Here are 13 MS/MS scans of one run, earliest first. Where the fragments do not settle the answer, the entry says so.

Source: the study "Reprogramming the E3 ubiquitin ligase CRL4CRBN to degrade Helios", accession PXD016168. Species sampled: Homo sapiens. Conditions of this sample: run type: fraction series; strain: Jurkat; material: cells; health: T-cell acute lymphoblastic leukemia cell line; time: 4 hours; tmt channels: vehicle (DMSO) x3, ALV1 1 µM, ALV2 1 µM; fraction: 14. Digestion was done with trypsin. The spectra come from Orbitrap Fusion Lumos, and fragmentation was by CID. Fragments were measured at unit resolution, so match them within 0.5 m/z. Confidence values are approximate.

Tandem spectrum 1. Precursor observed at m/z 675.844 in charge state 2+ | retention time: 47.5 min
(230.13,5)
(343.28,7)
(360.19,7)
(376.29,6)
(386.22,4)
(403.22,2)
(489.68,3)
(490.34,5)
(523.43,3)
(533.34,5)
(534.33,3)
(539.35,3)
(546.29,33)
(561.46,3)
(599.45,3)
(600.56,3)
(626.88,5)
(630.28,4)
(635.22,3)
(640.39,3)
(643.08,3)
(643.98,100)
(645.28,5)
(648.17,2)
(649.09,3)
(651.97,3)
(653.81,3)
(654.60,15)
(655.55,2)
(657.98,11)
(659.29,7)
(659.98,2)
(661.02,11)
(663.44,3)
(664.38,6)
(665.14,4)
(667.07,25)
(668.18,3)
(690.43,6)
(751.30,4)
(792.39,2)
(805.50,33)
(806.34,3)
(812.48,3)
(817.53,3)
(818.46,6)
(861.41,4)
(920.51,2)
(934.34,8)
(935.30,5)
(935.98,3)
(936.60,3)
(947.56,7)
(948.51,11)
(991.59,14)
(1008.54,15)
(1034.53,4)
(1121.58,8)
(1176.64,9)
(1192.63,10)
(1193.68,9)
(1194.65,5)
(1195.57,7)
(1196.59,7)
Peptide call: [+229.1629]-IFAQ[+0.9840]DGEGQR 0.99
Bonds covered: 7 of 9 | Protein match: Filamin-B (FLNB, O75369) | Residues the ladder does not order: G6-E7, G8-Q9
Peaks accounted for: y3 360.19, y5 546.29, y8 861.41, y9 1008.54, b1 343.28, b2 490.34, b3 561.46, b4 690.43, b5 805.50, b7 991.59, b9 1176.64, a3 533.34, prec-H2O²⁺ 667.07, b5 M+1 806.34

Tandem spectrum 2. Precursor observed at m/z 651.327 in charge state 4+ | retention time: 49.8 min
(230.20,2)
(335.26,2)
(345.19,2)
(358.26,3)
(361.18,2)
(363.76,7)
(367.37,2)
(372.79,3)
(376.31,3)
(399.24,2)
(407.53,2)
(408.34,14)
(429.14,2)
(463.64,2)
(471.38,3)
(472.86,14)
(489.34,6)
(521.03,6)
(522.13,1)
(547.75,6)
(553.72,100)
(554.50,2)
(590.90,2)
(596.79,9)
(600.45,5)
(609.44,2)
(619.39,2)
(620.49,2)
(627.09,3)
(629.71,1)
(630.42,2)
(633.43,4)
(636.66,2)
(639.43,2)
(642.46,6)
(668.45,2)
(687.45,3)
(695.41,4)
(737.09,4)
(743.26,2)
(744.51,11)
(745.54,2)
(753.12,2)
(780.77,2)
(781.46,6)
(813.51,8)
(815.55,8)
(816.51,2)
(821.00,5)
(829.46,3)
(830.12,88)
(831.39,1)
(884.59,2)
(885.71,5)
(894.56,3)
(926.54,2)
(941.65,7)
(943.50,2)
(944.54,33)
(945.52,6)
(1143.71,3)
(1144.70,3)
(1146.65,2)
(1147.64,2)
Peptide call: [+229.1629]-AGLESGAEPGDGDS[+79.9663]DTTK[+229.1629]K[+229.1629] 0.60 or [+229.1629]-AGLESGAEPGDGDSDTT[+79.9663]K[+229.1629]K[+229.1629] 0.20 or [+229.1629]-AGLESGAEPGDGDSDT[+79.9663]TK[+229.1629]K[+229.1629] 0.20
Protein match: H/ACA ribonucleoprotein complex subunit DKC1 (DKC1, O60832)
Peaks accounted for, assuming the first: y1 376.31, y8²⁺ 695.41, y9²⁺ 753.12, y11²⁺ 830.12, y11³⁺ 553.72, y12²⁺ 894.56, y12³⁺ 596.79, b2 358.26, b3 471.38, b4 600.45, b5 687.45, b6 744.51, b7 815.55, b7²⁺ 408.34, b8 944.54, b8²⁺ 472.86, b6 M+1 745.54, b7 M+1 816.51, b8 M+1 945.52

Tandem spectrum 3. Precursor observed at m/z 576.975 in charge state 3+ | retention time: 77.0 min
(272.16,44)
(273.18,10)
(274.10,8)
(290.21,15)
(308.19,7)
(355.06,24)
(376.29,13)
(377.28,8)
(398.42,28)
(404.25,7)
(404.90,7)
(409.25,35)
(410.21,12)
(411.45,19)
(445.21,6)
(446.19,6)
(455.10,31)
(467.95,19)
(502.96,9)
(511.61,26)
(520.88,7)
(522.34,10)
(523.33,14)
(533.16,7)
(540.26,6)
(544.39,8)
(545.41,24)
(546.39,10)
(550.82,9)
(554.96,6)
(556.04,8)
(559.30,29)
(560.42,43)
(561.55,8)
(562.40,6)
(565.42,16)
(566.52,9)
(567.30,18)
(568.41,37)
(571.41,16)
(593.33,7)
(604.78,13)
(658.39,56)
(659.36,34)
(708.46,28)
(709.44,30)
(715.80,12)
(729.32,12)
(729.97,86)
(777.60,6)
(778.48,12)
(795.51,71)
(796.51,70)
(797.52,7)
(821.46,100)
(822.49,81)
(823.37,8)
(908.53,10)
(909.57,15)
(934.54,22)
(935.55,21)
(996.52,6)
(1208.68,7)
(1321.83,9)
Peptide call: [+229.1629]-Q[+0.9840]ADLYISEGLHPR 0.90
Bonds covered: 9 of 12 | Residues the ladder does not order: Q1-D3, P12-R13
Peaks accounted for: y2 272.16, y3 409.25, y4 522.34, y5²⁺ 290.21, y6 708.46, y6²⁺ 355.06, y7 795.51, y7²⁺ 398.42, y8 908.53, y8²⁺ 455.10, b3 545.41, b4 658.39, b5 821.46, b5²⁺ 411.45, b6 934.54, b6²⁺ 467.95, b7²⁺ 511.61, b9²⁺ 604.78, b11²⁺ 729.32, y3 M+1 410.21, b3 M+1 546.39

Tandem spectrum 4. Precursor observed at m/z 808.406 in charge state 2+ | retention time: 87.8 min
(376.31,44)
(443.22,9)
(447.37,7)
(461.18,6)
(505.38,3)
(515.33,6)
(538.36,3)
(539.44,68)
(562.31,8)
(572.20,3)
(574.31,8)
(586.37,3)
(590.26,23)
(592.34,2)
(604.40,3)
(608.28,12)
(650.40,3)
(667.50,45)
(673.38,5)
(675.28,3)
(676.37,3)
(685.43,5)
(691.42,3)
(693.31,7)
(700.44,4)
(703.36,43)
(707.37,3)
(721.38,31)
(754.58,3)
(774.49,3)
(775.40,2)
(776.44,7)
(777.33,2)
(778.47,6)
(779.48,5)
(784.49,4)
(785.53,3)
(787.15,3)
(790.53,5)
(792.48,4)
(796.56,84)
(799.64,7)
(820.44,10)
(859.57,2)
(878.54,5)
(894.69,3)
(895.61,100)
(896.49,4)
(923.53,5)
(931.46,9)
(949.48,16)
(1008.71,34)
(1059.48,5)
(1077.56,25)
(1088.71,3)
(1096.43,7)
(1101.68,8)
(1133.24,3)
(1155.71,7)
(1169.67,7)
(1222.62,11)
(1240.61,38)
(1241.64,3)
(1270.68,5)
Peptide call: ESEDFIVEQYK[+229.1629] 0.99
Bonds covered: 9 of 10 | Protein match: DNA replication licensing factor MCM6 (MCM6, Q14566) | Residues the ladder does not order: E1-S2
Peaks accounted for: y1 376.31, y2 539.44, y3 667.50, y4 796.56, y5 895.61, y6 1008.71, y7 1155.71, y8 1270.68, y9²⁺ 700.44, b4 461.18, b5 608.28, b6 721.38, b7 820.44, b8 949.48, b9 1077.56, b10 1240.61, y3-NH3 650.40, y4-H2O 778.47, y5-NH3 878.54, b4-H2O 443.22, b5-H2O 590.26, b6-H2O 703.36, b8-H2O 931.46, b9-H2O 1059.48, b10-H2O 1222.62, a7 792.48, y5 M+1 896.49, b10 M+1 1241.64

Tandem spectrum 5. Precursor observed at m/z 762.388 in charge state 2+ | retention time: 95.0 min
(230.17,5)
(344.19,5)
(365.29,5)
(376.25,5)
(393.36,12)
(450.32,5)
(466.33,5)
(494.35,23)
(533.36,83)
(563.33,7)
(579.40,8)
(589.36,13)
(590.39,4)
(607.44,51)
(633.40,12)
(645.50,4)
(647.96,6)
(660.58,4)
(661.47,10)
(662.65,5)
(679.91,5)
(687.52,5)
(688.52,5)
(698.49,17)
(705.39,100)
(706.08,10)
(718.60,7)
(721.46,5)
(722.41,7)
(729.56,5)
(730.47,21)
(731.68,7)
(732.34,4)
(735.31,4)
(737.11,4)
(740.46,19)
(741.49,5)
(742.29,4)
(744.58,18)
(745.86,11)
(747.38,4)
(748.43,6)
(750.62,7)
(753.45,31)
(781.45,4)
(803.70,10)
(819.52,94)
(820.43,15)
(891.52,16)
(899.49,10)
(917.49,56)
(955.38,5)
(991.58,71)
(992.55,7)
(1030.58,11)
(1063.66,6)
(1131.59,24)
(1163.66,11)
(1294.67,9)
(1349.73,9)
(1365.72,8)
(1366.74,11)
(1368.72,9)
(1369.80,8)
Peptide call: [+229.1629]-YTLPN[+0.9840]GDTAWR 0.99
Bonds covered: 8 of 10 | Protein match: von Willebrand factor A domain-containing protein 8 (VWA8, A3KMH1) | Residues the ladder does not order: G6-D7, T8-A9
Peaks accounted for: y4 533.36, y6 705.39, y7 820.43, y8 917.49, y9 1030.58, y10 1131.59, b1 393.36, b2 494.35, b3 607.44, b5 819.52, b7 991.58, b9 1163.66, b10 1349.73, y8-H2O 899.49, y8-H2O²⁺ 450.32, b3-H2O 589.36, a1 365.29, a2 466.33, a3 579.40, prec-H2O²⁺ 753.45, b7 M+1 992.55

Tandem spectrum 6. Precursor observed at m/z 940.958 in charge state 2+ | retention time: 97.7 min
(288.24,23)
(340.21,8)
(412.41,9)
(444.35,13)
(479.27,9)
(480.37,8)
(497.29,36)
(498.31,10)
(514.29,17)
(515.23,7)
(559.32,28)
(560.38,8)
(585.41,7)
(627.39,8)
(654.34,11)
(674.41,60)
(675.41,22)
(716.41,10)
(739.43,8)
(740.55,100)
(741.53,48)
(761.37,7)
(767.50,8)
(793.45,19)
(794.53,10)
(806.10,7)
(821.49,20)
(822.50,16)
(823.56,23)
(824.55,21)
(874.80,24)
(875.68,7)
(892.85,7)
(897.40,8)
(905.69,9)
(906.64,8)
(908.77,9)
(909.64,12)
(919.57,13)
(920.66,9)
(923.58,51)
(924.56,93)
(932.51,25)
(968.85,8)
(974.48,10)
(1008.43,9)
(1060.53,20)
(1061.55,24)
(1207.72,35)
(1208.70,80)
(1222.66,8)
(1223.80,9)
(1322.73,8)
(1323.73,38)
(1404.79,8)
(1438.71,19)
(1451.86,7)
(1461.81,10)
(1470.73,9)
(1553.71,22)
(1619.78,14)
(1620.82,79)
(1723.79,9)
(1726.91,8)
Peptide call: unknown

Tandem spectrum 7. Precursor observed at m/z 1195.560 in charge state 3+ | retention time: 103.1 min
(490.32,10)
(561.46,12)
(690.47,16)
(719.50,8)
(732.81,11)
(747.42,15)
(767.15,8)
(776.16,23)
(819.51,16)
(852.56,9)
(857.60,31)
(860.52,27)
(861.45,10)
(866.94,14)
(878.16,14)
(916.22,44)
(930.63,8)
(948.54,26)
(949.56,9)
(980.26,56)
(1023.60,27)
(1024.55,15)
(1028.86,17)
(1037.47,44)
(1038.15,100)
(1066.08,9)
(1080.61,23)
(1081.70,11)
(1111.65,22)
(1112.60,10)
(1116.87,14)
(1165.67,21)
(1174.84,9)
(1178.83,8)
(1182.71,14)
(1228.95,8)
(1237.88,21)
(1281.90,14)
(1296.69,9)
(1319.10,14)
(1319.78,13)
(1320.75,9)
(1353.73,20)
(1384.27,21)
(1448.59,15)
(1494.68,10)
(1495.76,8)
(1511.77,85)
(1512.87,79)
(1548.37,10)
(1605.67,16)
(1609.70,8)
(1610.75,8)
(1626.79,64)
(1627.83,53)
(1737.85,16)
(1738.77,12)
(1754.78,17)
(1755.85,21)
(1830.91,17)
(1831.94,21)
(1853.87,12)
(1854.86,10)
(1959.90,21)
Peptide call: [+229.1629]-YC[+57.0215]GHLYGLGSGSSYVQN[+0.9840]GTGNAYEEEANK[+229.1629] 0.95
Bonds covered: 19 of 28 | Protein match: CCR4-NOT transcription complex subunit 7 (CNOT7, Q9UIV1) | Residues the ladder does not order: Y1-H4, L8-Y14
Peaks accounted for: y2 490.32, y3 561.46, y4 690.47, y5 819.51, y6 948.54, y7 1111.65, y8 1182.71, y9 1296.69, y10 1353.73, y12 1511.77, y13 1626.79, y14 1754.78, y14²⁺ 878.16, y15 1853.87, y23²⁺ 1281.90, b4 747.42, b5 860.52, b6 1023.60, b7 1080.61, b15 1830.91, b15²⁺ 916.22, b16²⁺ 980.26, b17²⁺ 1037.47, b18²⁺ 1066.08, b19²⁺ 1116.87, b22²⁺ 1237.88, b23²⁺ 1319.10, b25²⁺ 1448.59, b27²⁺ 1548.37, b28²⁺ 1605.67, y6-H2O 930.63, y12-NH3 1494.68, y13-NH3 1609.70, y14-NH3 1737.85, b14-H2O²⁺ 857.60, a4 719.50, a8 or y8-NH3 1165.67, b5 M+1 861.45, y6 M+1 949.56, b6 M+1 1024.55, b7 M+1 1081.70, y7 M+1 1112.60, y12-NH3 M+1 1495.76, y13-NH3 M+1 1610.75, y13 M+1 1627.83, y14-NH3 M+1 1738.77, y14 M+1 1755.85, b15 M+1 1831.94, y15 M+1 1854.86

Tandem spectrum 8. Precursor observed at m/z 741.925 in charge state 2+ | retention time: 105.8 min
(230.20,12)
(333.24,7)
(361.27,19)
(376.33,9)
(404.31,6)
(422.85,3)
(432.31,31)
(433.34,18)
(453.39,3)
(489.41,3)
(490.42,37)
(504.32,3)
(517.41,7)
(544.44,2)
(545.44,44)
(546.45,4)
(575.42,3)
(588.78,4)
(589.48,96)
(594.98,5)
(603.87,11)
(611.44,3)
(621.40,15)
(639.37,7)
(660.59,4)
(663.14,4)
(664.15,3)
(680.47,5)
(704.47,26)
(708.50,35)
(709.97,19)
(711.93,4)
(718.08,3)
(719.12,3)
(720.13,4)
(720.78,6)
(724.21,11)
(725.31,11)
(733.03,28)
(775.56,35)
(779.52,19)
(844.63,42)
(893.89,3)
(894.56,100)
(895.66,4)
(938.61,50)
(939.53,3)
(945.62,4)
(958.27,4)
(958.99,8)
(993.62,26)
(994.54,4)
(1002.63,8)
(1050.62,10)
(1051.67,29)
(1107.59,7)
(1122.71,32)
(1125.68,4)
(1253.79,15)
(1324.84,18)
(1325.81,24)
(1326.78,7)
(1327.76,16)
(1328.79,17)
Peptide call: [+229.1629]-MALYADVGGK[+229.1629] 0.99
Bonds covered: 9 of 9 | Protein match: Translocon-associated protein subunit delta (SSR4, P51571) | Residues the ladder does not order: none
Peaks accounted for: y1 376.33, y2 433.34, y3 490.42, y4 589.48, y5 704.47, y6 775.56, y7 938.61, y8 1051.67, y9 1122.71, b1 361.27, b2 432.31, b3 545.44, b4 708.50, b5 779.52, b6 894.56, b7 993.62, b8 1050.62, b9 1107.59, a1 333.24, a2 404.31, a3 517.41, a4 680.47, prec-H2O²⁺ 733.03, b3 M+1 546.45, b6 M+1 895.66, y7 M+1 939.53, b7 M+1 994.54

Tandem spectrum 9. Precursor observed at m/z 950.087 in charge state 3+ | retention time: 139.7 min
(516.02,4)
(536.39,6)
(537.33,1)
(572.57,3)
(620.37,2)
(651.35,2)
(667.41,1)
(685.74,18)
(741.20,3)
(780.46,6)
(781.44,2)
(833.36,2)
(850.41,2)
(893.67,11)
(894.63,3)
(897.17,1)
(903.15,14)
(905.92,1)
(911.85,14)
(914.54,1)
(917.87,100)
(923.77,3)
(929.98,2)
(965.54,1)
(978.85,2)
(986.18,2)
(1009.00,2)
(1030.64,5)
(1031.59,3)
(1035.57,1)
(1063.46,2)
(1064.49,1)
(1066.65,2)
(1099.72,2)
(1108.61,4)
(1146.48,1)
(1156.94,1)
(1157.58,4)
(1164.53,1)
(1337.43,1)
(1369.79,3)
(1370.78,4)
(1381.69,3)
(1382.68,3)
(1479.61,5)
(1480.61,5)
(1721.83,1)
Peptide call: [+229.1629]-GYTS[+79.9663]DDDTWEPEIHLEDC[+57.0215]K[+229.1629] 0.75 or [+229.1629]-GYT[+79.9663]SDDDTWEPEIHLEDC[+57.0215]K[+229.1629] 0.25
Protein match: M-phase phosphoprotein 8 (MPHOSPH8, Q99549)
Peaks accounted for, assuming the first: y2 536.39, y3 651.35, y4 780.46, y6 1030.64, y6²⁺ 516.02, y7²⁺ 572.57, y9 1369.79, y9²⁺ 685.74, b5 833.36, b7 1063.46, b8 1164.53, b10 1479.61, b4-H3PO4 620.37, b6-H3PO4 850.41, b7-H3PO4 965.54, b10-H3PO4 1381.69, b15-H3PO4²⁺ 986.18, y12²⁺ or y5 893.67, prec-H3PO4³⁺ 917.87, y2 M+1 537.33, y4 M+1 781.44, y6 M+1 1031.59, b7 M+1 1064.49, b10-H3PO4 M+1 1382.68, b10 M+1 1480.61

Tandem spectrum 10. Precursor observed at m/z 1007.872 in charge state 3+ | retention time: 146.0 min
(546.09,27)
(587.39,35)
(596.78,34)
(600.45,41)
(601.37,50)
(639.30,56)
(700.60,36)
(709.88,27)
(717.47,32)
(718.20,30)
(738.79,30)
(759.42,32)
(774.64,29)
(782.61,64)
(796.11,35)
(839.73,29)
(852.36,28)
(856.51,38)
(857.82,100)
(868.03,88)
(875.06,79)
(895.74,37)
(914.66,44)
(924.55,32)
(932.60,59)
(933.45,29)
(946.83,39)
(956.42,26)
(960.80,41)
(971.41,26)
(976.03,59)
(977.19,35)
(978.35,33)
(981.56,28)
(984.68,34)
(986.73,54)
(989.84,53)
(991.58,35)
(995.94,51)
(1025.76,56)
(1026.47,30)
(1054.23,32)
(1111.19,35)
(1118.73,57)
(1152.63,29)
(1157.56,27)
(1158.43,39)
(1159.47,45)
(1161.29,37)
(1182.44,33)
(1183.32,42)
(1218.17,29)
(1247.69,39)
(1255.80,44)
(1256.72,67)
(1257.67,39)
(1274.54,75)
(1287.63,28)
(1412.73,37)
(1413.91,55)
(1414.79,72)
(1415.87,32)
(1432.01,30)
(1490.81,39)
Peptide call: [+229.1629]-GPGPSVQHTTLNGDSLTSQLTLLGGNAR selected as M+1 0.85 or [+229.1629]-GPGPSVQHTTLNGDSLTSQ[+0.9840]LTLLGGNAR 0.05 or [+229.1629]-GPGPSVQHTTLN[+0.9840]GDSLTSQLTLLGGNAR 0.05
Bonds covered: 10 of 27 | Protein match: Caspase recruitment domain-containing protein 11 (CARD11, Q9BXL7) | Residues the ladder does not order: G1-Q7, H8-T9, T10-N12, G13-D14, L16-T17, S18-Q19, L20-T21, G24-R28
Peaks accounted for, assuming the first: y6 587.39, y7 700.60, y9 914.66, b7 852.36, b9²⁺ 546.09, b12²⁺ 709.88, b14²⁺ 796.11, b15²⁺ 839.73, b17²⁺ 946.83, b19²⁺ 1054.23, b21²⁺ 1161.29, b23²⁺ 1274.54, b8-H2O 971.41, b11-NH3 1287.63

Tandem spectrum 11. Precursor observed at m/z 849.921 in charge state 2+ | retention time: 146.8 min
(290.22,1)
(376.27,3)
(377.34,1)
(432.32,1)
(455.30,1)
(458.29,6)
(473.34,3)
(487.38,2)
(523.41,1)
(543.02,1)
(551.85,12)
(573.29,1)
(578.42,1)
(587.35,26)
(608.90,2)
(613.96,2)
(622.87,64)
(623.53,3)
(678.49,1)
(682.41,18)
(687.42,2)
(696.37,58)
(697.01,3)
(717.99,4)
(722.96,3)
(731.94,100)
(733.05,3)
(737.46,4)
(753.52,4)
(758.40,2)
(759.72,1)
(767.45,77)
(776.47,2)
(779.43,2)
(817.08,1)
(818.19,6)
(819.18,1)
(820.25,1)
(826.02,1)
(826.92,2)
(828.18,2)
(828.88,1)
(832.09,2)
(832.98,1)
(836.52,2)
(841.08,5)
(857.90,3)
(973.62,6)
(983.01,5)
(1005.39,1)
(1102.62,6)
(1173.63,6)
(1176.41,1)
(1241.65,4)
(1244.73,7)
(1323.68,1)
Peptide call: [+229.1629]-IDYGTGHEAAFAAF 0.99
Bonds covered: 10 of 13 | Protein match: Serine/threonine-protein phosphatase 2A activator (PTPA, Q15257) | Residues the ladder does not order: I1-D2, Y3-T5
Peaks accounted for: y4 455.30, y12 1241.65, b2 458.29, b5 779.43, b6 836.52, b7 973.62, b8 1102.62, b8²⁺ 551.85, b9 1173.63, b9²⁺ 587.35, b10 1244.73, b10²⁺ 622.87, b11²⁺ 696.37, b12²⁺ 731.94, b13²⁺ 767.45, prec-H2O²⁺ 841.08

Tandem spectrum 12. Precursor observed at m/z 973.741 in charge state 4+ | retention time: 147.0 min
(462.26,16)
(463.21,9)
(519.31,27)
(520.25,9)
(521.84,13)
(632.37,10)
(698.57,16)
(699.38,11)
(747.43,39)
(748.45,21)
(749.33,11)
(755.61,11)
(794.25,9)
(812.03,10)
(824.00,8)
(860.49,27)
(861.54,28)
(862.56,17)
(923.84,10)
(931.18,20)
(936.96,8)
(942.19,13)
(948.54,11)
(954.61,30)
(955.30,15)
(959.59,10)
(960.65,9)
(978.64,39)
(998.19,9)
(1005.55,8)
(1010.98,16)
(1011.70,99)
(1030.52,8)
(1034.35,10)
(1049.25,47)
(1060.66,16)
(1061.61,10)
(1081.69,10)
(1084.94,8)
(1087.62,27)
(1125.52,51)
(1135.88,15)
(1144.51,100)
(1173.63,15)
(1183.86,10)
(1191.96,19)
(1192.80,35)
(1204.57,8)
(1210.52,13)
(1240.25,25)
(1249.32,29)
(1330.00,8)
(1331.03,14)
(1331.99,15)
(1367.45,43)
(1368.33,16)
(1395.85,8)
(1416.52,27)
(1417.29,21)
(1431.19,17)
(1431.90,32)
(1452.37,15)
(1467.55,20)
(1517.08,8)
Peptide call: [+229.1629]-VVTTSANSAN[+0.9840]GYILTSQGAAGGSHDAAGAAVLDLGSEAR selected as M+2 0.65 or [+229.1629]-VVTTSAN[+0.9840]SANGYILTSQGAAGGSHDAAGAAVLDLGSEAR selected as M+2 0.15 or [+229.1629]-VVTTSANSANGYILTSQ[+0.9840]GAAGGSHDAAGAAVLDLGSEAR selected as M+2 0.10
Protein match: Forkhead box protein K1 (FOXK1, P85037)
Peaks accounted for, assuming the first: y4 462.26, y5 519.31, y6 632.37, y7 747.43, y8 860.49, y9 959.59, y10 1030.52, y21²⁺ 948.54, y24²⁺ 1084.94, y26²⁺ 1191.96, y28²⁺ 1330.00, b9 1060.66, b12 1395.85, b29²⁺ 1431.19, a11 1204.57, y5 M+1 520.25, y7 M+1 748.45, b9 M+1 1061.61

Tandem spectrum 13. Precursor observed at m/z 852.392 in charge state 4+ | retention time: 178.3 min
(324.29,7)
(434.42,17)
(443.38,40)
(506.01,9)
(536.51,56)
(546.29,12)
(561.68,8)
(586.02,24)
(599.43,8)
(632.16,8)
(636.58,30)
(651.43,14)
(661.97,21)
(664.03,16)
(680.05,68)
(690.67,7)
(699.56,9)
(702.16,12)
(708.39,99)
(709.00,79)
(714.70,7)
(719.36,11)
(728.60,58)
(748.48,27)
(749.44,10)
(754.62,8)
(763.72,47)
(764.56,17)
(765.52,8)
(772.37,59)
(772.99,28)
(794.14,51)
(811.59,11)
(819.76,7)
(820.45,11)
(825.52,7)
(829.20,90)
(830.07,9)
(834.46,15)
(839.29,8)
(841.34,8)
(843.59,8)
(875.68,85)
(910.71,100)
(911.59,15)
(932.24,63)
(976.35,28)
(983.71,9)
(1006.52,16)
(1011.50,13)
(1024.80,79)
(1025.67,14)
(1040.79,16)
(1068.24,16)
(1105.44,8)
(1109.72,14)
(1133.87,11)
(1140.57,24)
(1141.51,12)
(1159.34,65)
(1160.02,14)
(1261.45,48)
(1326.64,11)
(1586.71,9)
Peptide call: [+229.1629]-C[+57.0215]NQMFTEGEEMYLQGSTVWHPDC[+57.0215]K[+229.1629] selected as M+1 0.95
Bonds covered: 17 of 23 | Protein match: Actin-binding LIM protein 1 (ABLIM1, O14639) | Residues the ladder does not order: N2-M4, F5-T6, Q14-G15, V18-W19, C23-K24
Peaks accounted for: y2 536.51, y3 651.43, y4 748.48, y5²⁺ 443.38, y7²⁺ 586.02, y8²⁺ 636.58, y9²⁺ 680.05, y12²⁺ 829.20, y14²⁺ 976.35, y15²⁺ 1040.79, y16²⁺ 1105.44, y17²⁺ 1133.87, y23³⁺ 1006.52, b4 763.72, b6 1011.50, b7 1140.57, b8²⁺ 599.43, b9 1326.64, b9²⁺ 664.03, b10²⁺ 728.60, b11 1586.71, b11²⁺ 794.14, b12²⁺ 875.68, b13²⁺ 932.24, b15²⁺ 1024.80, b16²⁺ 1068.24, b19²⁺ 1261.45, b17-H2O²⁺ 1109.72, b18-H2O²⁺ 1159.34, a6 983.71, y13²⁺ or b5 910.71, y4 M+1 749.44, b4 M+1 764.56, b7 M+1 1141.51